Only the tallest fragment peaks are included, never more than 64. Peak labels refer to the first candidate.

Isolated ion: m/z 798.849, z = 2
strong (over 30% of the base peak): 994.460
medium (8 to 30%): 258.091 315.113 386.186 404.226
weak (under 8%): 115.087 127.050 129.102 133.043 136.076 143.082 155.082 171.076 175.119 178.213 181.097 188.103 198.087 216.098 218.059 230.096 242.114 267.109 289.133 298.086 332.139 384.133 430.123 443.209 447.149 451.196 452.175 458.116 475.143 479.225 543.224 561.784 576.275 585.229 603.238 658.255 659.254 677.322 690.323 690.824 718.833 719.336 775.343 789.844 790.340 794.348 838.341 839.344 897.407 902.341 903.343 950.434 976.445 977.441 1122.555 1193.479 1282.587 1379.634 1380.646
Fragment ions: no assignments
Sequence: unidentified

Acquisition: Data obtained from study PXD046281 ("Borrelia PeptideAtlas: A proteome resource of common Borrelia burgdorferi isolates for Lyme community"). The biological source of the sample is Borreliella burgdorferi. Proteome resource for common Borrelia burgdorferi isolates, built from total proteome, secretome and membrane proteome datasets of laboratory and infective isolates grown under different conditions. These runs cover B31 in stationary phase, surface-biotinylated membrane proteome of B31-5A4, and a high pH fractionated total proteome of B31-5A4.